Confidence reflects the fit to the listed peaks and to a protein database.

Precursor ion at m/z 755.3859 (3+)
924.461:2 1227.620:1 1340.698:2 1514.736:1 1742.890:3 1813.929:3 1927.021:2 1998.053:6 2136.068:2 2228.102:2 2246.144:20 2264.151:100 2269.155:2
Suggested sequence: EHALAATGPIHELPDYNFIR
Probability correct: 90%
Elemental formula: C103H154N28O30
Calculated mass: 2263.1386 Da
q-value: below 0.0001
Precursor neutral mass: 2263.136 Da
Interpreted peaks: 924.461 is y7, 1227.620 is b12, 1340.698 is b13, 1742.890 is y15, 1813.929 is y16, 1927.021 is y17, 1998.053 is y18, 2264.151 is precursor

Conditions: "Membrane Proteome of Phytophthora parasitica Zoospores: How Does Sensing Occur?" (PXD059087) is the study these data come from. Source species: Phytophthora nicotianae. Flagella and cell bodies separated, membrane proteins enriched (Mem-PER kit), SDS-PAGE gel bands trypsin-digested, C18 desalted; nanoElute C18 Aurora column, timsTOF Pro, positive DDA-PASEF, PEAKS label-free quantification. Experimental condition: material: zoospore flagella membrane fraction; time: zoospore stage; medium: V8 liquid medium, then 2% water agar for 7 days, zoospores released in water; extract: membrane-enriched (Mem-PER), SDS-PAGE gel band in-gel tryptic digest. Digested with trypsin. Acquired on timsTOF Pro.